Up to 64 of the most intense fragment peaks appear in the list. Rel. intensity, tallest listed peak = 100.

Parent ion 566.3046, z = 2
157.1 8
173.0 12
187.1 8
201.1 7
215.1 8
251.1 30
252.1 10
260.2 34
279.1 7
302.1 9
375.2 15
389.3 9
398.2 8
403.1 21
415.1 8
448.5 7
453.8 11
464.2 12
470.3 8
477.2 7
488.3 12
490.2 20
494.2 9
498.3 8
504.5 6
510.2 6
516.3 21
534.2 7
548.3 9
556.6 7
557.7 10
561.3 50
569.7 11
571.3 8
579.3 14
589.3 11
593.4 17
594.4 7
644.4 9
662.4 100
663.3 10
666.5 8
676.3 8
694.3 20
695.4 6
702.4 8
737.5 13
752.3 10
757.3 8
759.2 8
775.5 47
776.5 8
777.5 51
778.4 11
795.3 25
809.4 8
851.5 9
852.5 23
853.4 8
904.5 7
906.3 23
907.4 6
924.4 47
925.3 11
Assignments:
y3 +LSR: 375.2
y4 +D: 490.2
y5 +A: 561.3
y6 +T: 662.4
y7 +L: 775.5
b2 +DG: 173.0
b5 +ALL: 470.3
b6 +T: 571.3
b8 +AD: 757.3
y1-H2O: 157.1
b9-H2O: 852.5
y6 M+1: 663.3
y7 M+1: 776.5
b9-H2O M+1: 853.4
Best candidate: DGALLTADLSR [0.50]; alternatively DGALITADLSR [0.50]
The I/L forms fit the peaks equally well.

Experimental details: Recorded for this sample: organism: enrichment culture (Acetobacterium wieringae and Comamonas sp.); material: cells; medium: H2/bicarbonate minimal medium; treatment: isoprene; time: 10 days. Enzyme: trypsin. How were the spectra acquired? On Orbitrap Fusion Lumos, using HCD. Expect fragment mass errors of up to 0.5 m/z.